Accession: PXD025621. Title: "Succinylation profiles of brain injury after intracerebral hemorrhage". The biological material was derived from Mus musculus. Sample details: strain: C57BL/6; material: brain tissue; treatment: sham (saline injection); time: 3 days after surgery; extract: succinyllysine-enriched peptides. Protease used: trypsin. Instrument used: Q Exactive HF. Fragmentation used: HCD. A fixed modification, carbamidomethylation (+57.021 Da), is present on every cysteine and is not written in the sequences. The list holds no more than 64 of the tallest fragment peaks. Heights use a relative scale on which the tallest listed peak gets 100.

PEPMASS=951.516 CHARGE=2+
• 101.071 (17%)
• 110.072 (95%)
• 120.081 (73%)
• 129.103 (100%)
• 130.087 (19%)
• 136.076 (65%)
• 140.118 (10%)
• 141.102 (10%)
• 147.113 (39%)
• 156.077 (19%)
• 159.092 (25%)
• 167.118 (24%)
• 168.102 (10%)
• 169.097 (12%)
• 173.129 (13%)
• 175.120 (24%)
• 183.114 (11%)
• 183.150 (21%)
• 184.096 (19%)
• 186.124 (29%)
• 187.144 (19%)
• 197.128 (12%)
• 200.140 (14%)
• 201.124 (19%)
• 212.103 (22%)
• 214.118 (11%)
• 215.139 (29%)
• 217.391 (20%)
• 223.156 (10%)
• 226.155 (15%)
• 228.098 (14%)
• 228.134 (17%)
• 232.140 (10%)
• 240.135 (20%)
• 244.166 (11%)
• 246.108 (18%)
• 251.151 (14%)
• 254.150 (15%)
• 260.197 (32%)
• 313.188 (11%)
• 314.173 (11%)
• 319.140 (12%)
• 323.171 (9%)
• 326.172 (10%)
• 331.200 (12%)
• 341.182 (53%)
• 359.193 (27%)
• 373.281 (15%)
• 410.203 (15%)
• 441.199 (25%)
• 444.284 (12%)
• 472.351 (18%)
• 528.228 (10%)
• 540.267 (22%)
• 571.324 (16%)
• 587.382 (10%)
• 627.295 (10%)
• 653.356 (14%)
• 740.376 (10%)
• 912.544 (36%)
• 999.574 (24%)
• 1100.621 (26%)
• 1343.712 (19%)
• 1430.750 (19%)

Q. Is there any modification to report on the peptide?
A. Yes, the following: succinylation on K12.

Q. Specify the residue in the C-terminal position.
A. Lysine (K).

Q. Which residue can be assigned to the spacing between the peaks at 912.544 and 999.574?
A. The gap equals 87.030 and corresponds to serine (S), which has a residue mass of 87.032.

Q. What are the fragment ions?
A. 129.103 = y1-H2O, 130.087 = y1-NH3, 147.113 = y1, 159.092 = W immonium, 187.144 = a2, 197.128 = b2-H2O, 215.139 = b2, 228.098 = int(TGS-H2O), 244.166 = a3, 246.108 = int(TGS), 254.150 = b3-H2O, 260.197 = y2, 331.200 = a4, 341.182 = b4-H2O, 359.193 = b4, 373.281 = y3, 441.199 = int(PK[+100.0160]D), 472.351 = y4, 528.228 = int(SPK[+100.0160]D), 540.267 = int(PK[+100.0160]DV), 587.382 = y5, 912.544 = y7, 999.574 = y8, 1100.621 = y9, 1343.712 = y11, 1430.750 = y12

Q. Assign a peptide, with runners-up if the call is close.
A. LTGSLSGWTSPK[+100.0160]DVILK
Confidence: 99%
Runners-up: none found

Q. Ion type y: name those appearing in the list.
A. y1, y2, y3, y4, y5, y7, y8, y9, y11 and y12.